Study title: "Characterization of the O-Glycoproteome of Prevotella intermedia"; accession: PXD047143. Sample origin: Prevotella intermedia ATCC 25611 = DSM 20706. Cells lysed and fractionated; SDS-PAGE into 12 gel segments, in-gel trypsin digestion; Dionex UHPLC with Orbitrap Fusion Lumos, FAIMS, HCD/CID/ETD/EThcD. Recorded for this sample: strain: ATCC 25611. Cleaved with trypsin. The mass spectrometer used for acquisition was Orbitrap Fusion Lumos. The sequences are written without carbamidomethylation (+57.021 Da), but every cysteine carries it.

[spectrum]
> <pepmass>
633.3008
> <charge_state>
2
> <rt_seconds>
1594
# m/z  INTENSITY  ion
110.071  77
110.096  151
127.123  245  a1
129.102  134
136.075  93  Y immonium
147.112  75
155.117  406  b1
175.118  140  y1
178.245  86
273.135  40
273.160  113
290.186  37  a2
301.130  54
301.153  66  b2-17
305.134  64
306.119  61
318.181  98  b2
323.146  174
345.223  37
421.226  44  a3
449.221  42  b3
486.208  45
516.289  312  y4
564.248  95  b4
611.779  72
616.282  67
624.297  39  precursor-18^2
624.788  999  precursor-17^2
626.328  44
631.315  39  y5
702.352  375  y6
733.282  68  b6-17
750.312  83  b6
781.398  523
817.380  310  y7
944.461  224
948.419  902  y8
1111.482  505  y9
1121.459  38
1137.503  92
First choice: [+26.0157]-KYMDADQNVR
Certainty: probable, 90%
Other possibilities: none found
Modified residues: an acetaldehyde adduct on the N-terminus | Calculated monoisotopic mass: 1264.5870 Da | Mass error: +0.0 ppm | Precursor neutral mass: 1264.587 Da | Order taken from the database: Q7-V9